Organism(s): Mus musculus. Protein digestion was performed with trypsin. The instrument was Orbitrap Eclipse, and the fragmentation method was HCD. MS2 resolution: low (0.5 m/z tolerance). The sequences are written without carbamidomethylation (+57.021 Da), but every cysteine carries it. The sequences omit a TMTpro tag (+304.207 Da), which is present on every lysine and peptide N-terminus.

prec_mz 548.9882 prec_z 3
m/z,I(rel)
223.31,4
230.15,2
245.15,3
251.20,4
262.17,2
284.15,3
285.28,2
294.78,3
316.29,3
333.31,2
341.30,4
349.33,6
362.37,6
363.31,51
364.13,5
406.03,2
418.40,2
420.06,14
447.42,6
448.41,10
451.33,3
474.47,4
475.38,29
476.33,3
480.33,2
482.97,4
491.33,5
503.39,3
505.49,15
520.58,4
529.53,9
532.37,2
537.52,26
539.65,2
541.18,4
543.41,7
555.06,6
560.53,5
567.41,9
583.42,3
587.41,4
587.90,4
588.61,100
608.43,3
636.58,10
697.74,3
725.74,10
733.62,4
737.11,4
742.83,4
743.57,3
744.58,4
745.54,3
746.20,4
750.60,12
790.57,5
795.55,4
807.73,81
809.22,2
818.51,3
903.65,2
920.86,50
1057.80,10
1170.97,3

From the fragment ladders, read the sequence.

The neutral mass of the precursor (m/z 548.9882, 3+) is 1643.943 Da.

Starting from water plus a proton (19.018), the y series reads from the C-terminus:
y? 333.31: +314.29 = a gap that may be Q + W (this step gives no order)
y? 537.52: +204.21 = a gap that may be F + G, or G + M(+15.99) (this step gives no order)
y? 636.58: +99.06 = V
y? 750.60: +114.02 = N
y? 807.73: +57.13 = G
y? 920.86: +113.13 = L/I
y? 1057.80: +136.94 = H
y? 1170.97: +113.17 = L/I
Going from the last y ion to the whole peptide (MH+): 473.98 = a gap that may be A + V, or G + L/I, after taking off the terminal +304.21 (this step gives no order)

Start at 1.007 (a proton) and follow the b series from the N-terminus:
b1 362.37: +361.36 = G with the terminal +304.21
b2 475.38: +113.01 = L/I
b3 588.61: +113.23 = L/I
b4 725.74: +137.13 = H

These steps get as far as GLLHLGNV[gap 204.21][gap 314.29], leaving the gaps open. L stands for leucine or isoleucine, which have the same mass.

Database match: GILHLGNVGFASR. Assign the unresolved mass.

Gap 204.21 -> GF (204.090)
Gap 314.29 -> ASR (314.170)
Peptide mass: 1643.943 Da (calculated).

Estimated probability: 0.99
Assignments: 333.31 = y3, 362.37 = b1, 363.31 = b4(2+), 420.06 = b5(2+), 448.41 = b6(2+), 475.38 = b2, 476.33 = b2 M+1, 505.49 = b7(2+), 529.53 = y10(2+), 537.52 = y5, 555.06 = b8(2+), 560.53 = a3, 588.61 = b3, 636.58 = y6, 725.74 = b4, 733.62 = y7-NH3, 750.60 = y7, 790.57 = y8-NH3, 807.73 = y8, 903.65 = y9-NH3, 920.86 = y9, 1057.80 = y10, 1170.97 = y11